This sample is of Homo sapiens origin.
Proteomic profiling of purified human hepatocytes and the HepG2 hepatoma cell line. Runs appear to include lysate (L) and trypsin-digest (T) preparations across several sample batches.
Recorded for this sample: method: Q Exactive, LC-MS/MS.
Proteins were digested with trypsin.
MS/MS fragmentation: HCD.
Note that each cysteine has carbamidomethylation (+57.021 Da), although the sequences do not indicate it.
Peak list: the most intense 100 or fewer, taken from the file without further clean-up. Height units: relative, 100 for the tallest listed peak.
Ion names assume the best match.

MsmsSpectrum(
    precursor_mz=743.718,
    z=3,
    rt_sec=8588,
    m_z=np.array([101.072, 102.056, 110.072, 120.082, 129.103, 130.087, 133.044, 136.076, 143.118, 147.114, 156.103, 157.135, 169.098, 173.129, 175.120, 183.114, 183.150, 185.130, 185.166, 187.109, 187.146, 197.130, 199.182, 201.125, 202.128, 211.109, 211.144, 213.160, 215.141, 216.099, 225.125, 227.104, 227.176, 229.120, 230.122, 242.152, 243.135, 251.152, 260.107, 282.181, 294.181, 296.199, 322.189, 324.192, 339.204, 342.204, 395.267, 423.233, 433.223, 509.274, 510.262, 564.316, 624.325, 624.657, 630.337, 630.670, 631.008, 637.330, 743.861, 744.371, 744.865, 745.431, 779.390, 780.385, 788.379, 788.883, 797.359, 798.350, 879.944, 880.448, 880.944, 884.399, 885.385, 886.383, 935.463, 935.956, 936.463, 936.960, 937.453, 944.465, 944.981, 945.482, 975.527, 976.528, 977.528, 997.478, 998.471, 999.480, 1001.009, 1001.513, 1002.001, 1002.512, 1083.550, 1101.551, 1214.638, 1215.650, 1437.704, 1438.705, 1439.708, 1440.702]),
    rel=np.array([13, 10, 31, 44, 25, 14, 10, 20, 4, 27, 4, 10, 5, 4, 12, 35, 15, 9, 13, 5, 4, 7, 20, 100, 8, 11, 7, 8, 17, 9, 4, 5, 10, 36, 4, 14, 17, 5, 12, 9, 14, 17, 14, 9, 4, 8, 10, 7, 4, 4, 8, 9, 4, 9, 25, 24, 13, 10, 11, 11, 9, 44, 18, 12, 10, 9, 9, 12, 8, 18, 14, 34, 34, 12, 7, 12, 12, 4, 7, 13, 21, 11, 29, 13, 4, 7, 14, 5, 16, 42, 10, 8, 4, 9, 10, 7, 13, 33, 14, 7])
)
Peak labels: y1 = 147.11, y2 = 294.18, y3 = 423.23, y4 = 510.26, y6 = 798.35, y7 = 885.39, y8 = 998.47, y12 = 1438.71, y13^2 = 788.38, y15^2 = 880.45, y16^2 = 944.47, y17^2 = 1001.01, b2 = 229.12, b3 = 342.20, b9^2 = 509.27, y1-H2O = 129.10, y1-NH3 = 130.09, y13-H2O^2 = 779.39, y16-H2O^2 = 935.46, y16-NH3^2 = 935.96, b2-H2O = 211.11, b3-H2O = 324.19, b10-NH3 = 1101.55, b11-NH3 = 1214.64, a1 = 102.06, a2 = 201.13, int(AL-CO) = 157.14, int(AL) = 185.13, int(VI-CO) = 185.17, int(TL-CO) = 187.15, int(TL-H2O) = 197.13, int(LI-CO) = 199.18, int(VI) = 213.16, int(TL) = 215.14, int(QS) = 216.10, int(PE) = 227.10, int(LI) = 227.18, int(IQ) = 242.15, int(LH) = 251.15, int(ALH) = 322.19, Imm-Q = 101.07, Imm-H = 110.07, Imm-F = 120.08, Imm-C(cam) = 133.04, a2 iso1 = 202.13, b2 iso1 = 230.12, y13^2 iso1 = 788.88, y15^2 iso1 = 880.94, y7 iso1 = 886.38, y16-NH3^2 iso1 = 936.46, y16-NH3^2 iso2 = 936.96, y8 iso1 = 999.48, b11-NH3 iso1 = 1215.65, y12 iso1 = 1439.71, y12 iso2 = 1440.70
Top hit: EVIQALHPETLISCQSQ[Deamidated]FK (0.90) or EVIQALHPETLISCQ[Deamidated]SQFK (0.05)
The site of the modification is ambiguous.
Modifications: deamidation on Q17 | Chemical formula: C98H157N25O32S | Theoretical neutral mass: 2228.1147 Da | Share of listed intensity explained: 58% | Cleavages seen: 13 of 18 | Protein match: Nuclear pore membrane glycoprotein 210 (NUP210, Q8TEM1) | Position in protein: 1598-1616 | Measured neutral mass: 2228.132 Da